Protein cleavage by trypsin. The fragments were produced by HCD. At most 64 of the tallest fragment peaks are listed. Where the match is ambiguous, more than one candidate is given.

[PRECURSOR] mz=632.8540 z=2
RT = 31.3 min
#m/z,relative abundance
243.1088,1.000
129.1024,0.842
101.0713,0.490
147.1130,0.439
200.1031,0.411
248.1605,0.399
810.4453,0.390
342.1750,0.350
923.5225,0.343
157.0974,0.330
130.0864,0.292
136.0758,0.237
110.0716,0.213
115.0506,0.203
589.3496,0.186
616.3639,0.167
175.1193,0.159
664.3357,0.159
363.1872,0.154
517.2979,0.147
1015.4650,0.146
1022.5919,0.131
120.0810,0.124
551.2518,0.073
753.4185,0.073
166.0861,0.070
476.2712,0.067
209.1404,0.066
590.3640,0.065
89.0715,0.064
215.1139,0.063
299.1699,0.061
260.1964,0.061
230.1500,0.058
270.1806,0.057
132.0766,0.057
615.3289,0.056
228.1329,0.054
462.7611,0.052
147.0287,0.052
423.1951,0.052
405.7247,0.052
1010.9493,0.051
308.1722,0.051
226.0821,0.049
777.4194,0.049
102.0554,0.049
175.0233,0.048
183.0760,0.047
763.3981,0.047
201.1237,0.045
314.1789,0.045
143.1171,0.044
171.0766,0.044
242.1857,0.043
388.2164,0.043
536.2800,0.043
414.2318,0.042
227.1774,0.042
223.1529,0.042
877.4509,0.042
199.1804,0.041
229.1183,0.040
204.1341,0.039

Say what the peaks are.
147.11: y1+ +K
260.20: y2+ +L
517.30: y4+ +EQ
616.36: y5+ +V
753.42: y6+ +H
810.45: y7+ +G
405.72: y7++
923.52: y8+ +L
1022.59: y9+ +V
115.05: b1+ +[+43.0058]-A
243.11: b2+ +Q
342.18: b3+ +V
877.45: b8+
129.10: y1-H2O+
130.09: y1-NH3+
242.19: y2-H2O+
226.08: b2-NH3+
215.11: a2+
314.18: a3+
201.12: internal-VE-CO
228.13: internal-QV
229.12: internal-VE
270.18: internal-VLG
308.17: internal-LGH
423.20: internal-GHVE
101.07: immonium Q
102.06: immonium E
110.07: immonium H

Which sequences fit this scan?
[+43.0058]-AQVLGHVEQLK
Confidence: secure, 99%

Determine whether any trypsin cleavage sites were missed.
Zero.